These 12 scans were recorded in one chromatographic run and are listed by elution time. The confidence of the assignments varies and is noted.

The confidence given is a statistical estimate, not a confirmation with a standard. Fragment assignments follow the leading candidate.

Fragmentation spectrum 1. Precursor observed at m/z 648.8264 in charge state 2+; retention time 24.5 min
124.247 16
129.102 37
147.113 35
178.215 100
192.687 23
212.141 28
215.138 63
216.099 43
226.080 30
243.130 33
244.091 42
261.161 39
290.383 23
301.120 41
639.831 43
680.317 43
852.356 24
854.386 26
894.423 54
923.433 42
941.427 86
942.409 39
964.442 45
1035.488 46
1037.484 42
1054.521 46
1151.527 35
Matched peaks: {"147.11": "y1+", "261.16": "y2+", "854.39": "y8+", "941.43": "y9+", "1054.52": "y10+", "243.13": "b2+", "852.36": "b8+", "129.10": "y1-H2O+", "923.43": "y9-H2O+", "1037.48": "y10-NH3+", "215.14": "a2+", "639.83": "precursor-H2O++"}
Match: ELISNASDALNK, carrying a sodium ion in place of a proton (+21.982 Da) at an undetermined site
Match confidence: probable, 90%
Measured neutral mass: 1295.638 Da

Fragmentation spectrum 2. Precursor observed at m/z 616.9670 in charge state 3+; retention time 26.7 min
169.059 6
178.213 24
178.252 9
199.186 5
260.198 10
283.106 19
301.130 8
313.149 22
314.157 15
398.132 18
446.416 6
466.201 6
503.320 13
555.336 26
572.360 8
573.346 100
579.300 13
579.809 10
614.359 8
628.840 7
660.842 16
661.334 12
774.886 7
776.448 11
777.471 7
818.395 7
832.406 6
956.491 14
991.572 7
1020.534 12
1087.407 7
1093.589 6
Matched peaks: {"260.20": "y2+", "503.32": "y5+", "1020.53": "y9+", "579.30": "y10++", "660.84": "y11++", "774.89": "y13++", "614.36": "y6-NH3+", "169.06": "b2-H2O+", "283.11": "b3-H2O+", "398.13": "b4-H2O+", "1087.41": "b9-H2O+"}
Match: EGNDLYHEM[+15.9949]IQSGVIK
Match confidence: probable, 90%
Calculated mass: 1847.8724 Da; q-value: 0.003; From protein: Uncharacterized protein (I4F81_006437, A0ACC3C0N1); Measured neutral mass: 1847.879 Da

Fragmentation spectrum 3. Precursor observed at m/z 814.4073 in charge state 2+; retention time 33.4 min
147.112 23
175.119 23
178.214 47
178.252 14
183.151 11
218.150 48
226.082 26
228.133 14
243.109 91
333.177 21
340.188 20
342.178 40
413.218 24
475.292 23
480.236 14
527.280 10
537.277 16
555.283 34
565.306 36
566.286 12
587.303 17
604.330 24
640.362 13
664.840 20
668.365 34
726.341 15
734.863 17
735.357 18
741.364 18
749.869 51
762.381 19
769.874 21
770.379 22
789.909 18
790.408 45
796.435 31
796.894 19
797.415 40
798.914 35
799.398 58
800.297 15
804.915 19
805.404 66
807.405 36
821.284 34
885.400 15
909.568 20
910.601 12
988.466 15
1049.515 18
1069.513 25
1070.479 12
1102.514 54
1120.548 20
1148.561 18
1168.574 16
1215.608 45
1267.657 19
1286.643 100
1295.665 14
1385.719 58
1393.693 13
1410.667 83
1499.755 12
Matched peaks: no ion series assigned
Match: no confident match
Measured neutral mass: 1626.800 Da

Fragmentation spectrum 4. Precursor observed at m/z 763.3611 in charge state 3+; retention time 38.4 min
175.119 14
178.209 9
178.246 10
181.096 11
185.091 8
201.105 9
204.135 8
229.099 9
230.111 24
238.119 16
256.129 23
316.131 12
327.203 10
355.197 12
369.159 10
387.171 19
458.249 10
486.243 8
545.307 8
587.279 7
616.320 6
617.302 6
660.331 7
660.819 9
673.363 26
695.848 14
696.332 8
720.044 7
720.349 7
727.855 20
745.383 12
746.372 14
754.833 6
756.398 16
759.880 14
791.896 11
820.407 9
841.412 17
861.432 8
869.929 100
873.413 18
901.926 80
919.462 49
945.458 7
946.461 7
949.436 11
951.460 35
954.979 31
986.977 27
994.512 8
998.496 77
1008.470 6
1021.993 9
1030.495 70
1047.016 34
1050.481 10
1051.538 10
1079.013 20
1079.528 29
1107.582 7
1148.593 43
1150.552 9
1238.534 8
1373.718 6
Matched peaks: no ion series assigned
Match: no reliable match
Measured neutral mass: 2287.061 Da

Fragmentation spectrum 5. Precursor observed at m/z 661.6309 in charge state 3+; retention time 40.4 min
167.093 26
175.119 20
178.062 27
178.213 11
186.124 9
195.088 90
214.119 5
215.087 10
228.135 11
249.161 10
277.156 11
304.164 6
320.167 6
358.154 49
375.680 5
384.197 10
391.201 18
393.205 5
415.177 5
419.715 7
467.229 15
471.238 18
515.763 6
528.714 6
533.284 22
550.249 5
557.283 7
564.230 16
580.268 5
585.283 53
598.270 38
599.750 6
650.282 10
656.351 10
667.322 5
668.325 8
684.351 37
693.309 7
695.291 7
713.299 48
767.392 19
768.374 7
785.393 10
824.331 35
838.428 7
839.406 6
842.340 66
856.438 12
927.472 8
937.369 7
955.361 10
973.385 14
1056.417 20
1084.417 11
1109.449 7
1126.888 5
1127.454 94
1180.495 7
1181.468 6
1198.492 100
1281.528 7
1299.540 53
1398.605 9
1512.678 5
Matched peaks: {"175.12": "y1+", "304.16": "y2+", "467.23": "y3+", "598.27": "y4+", "713.30": "y5+", "842.34": "y6+", "973.39": "y7+", "1056.42": "y8+", "528.71": "y8++", "1127.45": "y9+", "564.23": "y9++", "1198.49": "y10+", "599.75": "y10++", "1299.54": "y11+", "650.28": "y11++", "1398.61": "y12+", "1512.68": "y13+", "195.09": "b2+", "358.15": "b3+", "471.24": "b4+", "585.28": "b5+", "684.35": "b6+", "785.39": "b7+", "393.21": "b7++", "856.44": "b8+", "927.47": "b9+", "693.31": "b13++", "580.27": "y4-H2O+", "695.29": "y5-H2O+", "824.33": "y6-H2O+", "955.36": "y7-H2O+", "1109.45": "y9-H2O+", "1180.50": "y10-H2O+", "1181.47": "y10-NH3+", "1281.53": "y11-H2O+", "667.32": "b6-NH3+", "767.39": "b7-H2O+", "768.37": "b7-NH3+", "384.20": "b7-H2O++", "838.43": "b8-H2O+", "839.41": "b8-NH3+", "419.72": "b8-H2O++", "167.09": "a2+", "557.28": "a5+", "656.35": "a6+", "186.12": "internal NV-CO", "214.12": "internal NV", "215.09": "internal T[-18.0106]M", "228.14": "internal LN", "249.16": "internal YL-CO", "277.16": "internal YL", "391.20": "internal YLN"}
Match: GHYLNVTAAT[-18.0106]MEDMYER
Match confidence: probable, 90%
Calculated mass: 1981.8662 Da; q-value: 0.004; Measured neutral mass: 1981.871 Da

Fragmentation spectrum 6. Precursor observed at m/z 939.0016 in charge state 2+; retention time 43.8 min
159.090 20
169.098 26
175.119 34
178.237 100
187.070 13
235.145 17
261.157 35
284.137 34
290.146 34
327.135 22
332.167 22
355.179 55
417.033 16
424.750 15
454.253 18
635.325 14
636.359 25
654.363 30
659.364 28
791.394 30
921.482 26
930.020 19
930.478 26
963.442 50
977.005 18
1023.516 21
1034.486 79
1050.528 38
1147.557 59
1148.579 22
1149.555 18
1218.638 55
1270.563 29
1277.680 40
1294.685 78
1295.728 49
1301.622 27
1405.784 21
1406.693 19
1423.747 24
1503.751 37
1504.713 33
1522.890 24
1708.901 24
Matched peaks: {"261.16": "y2+", "659.36": "y6+", "1423.75": "y13+", "1708.90": "y15+", "169.10": "b2+", "355.18": "b3+", "454.25": "b4+", "1218.64": "b11+", "1503.75": "b14+", "1277.68": "y12-NH3+", "930.48": "precursor-NH3++", "159.09": "imm(W)"}
Match: APWVEPLRGPN[+0.9840]GLDLNK
Match confidence: uncertain, 50%
Measured neutral mass: 1875.989 Da

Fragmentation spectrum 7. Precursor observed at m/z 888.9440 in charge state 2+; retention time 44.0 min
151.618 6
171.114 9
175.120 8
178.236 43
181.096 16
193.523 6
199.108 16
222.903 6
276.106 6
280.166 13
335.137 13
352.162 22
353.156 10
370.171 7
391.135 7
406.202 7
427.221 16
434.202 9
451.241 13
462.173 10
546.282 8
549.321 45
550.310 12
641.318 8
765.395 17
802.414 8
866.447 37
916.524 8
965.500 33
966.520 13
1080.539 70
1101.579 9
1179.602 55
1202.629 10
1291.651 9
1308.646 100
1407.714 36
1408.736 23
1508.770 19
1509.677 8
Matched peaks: {"175.12": "y1+", "765.40": "y7+", "866.45": "y8+", "965.50": "y9+", "1080.54": "y10+", "1179.60": "y11+", "1308.65": "y12+", "1407.71": "y13+", "1508.77": "y14+", "370.17": "b4+", "352.16": "b4-H2O+", "171.11": "internal PT-CO", "181.10": "internal PT-H2O", "199.11": "internal PT", "427.22": "internal PTVE", "641.32": "internal PTVEVD"}
Match: GNPTVEVDVTTD[+14.0157]GGVFR
Match confidence: uncertain, 60%
Also possible: GNPTVEVDVTTDGGVFR[+14.0157] - outside chance, 10%
Positional isomers that this scan does not fully resolve.
Measured neutral mass: 1775.873 Da

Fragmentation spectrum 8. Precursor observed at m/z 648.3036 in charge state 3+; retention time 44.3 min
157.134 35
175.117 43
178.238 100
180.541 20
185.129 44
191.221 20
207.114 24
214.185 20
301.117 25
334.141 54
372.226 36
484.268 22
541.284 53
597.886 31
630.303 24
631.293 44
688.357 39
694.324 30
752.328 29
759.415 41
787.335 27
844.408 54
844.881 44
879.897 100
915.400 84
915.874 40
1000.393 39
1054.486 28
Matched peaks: {"175.12": "y1+", "484.27": "y4+", "541.28": "y5+", "688.36": "y6+", "694.32": "y12++", "787.34": "y14++", "879.90": "y16++", "915.40": "y17++", "185.13": "b2+", "157.13": "a2+", "301.12": "internal NAD"}
Match: LAANADMFVNDAFGTAHR and a sodium ion in place of a proton (+21.982 Da), position not fixed by the fragments
Match confidence: uncertain, 40%
Measured neutral mass: 1941.889 Da

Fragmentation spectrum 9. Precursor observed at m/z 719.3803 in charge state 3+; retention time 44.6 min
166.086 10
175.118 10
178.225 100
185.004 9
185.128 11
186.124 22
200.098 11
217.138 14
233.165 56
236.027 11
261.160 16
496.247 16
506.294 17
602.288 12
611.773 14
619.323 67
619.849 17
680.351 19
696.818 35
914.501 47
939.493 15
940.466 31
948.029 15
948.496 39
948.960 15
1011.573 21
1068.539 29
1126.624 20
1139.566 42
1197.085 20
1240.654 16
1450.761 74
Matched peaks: {"175.12": "y1+", "619.32": "y5+", "914.50": "y8+", "1011.57": "y9+", "506.29": "y9++", "1240.65": "y12+", "1450.76": "y14+", "261.16": "b2+", "602.29": "y5-NH3+", "233.17": "a2+"}
Match: IFN[+0.9840]GSGKPIDGGPPVVPEAFR as its M+1 isotope
Match confidence: favoured, 80%
Measured neutral mass: 2155.119 Da (M+1 peak)

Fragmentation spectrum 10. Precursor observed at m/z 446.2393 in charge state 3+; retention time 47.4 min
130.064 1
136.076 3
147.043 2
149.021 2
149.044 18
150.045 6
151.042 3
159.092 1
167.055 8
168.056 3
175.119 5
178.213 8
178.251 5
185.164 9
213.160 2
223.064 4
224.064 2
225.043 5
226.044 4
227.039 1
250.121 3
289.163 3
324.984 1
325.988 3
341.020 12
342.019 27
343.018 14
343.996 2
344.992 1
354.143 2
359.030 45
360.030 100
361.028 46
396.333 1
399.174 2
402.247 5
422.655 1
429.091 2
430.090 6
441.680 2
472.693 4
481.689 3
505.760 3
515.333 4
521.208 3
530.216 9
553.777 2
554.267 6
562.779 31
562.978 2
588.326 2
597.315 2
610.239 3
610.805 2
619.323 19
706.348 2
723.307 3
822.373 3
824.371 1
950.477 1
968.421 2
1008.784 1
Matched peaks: {"175.12": "y1+", "289.16": "y2+", "402.25": "y3+", "515.33": "y4+", "505.76": "y8++", "562.78": "y9++", "619.32": "y10++", "213.16": "b2+", "822.37": "b7+", "706.35": "y6-NH3+", "553.78": "y9-H2O++", "554.27": "y9-NH3++", "610.81": "y10-NH3++", "597.32": "b5-NH3+", "185.16": "a2+", "159.09": "imm(W)"}
Match: VINTWADIINR with a sodium ion in place of a proton (+21.982 Da) (unlocalised)
Match confidence: probable, 90%
Measured neutral mass: 1335.696 Da

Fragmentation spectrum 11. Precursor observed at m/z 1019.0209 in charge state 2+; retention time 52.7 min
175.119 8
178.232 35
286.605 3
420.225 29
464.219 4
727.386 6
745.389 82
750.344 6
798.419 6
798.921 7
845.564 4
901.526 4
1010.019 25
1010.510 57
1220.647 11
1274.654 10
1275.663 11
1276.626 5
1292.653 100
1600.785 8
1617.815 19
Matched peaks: no ion series assigned
Match: unassigned
Measured neutral mass: 2036.027 Da

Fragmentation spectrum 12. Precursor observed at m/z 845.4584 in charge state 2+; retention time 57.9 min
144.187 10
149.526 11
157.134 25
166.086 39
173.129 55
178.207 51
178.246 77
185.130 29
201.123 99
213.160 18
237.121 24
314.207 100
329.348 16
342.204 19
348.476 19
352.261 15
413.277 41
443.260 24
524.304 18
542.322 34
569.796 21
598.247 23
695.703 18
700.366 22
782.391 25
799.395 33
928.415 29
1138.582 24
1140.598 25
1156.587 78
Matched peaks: {"166.09": "y1+", "237.12": "y2+", "201.12": "b2+", "314.21": "b3+", "413.28": "b4+", "542.32": "b5+", "1156.59": "b12+", "524.30": "b5-H2O+", "1138.58": "b12-H2O+", "173.13": "a2+", "157.13": "internal IA-CO", "185.13": "internal IA", "213.16": "internal VL", "342.20": "internal LVE"}
Match: TVLVEPTSGNTGIALAF
Match confidence: probable, 90%
Calculated mass: 1688.8985 Da; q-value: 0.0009; Measured neutral mass: 1688.902 Da

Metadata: Taxon: Pyropia haitanensis. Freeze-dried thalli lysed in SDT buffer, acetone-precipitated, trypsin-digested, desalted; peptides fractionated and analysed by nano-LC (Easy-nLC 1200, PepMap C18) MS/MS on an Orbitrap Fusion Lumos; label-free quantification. Proteins were proteolysed with trypsin. Measured on Orbitrap Fusion Lumos (HCD).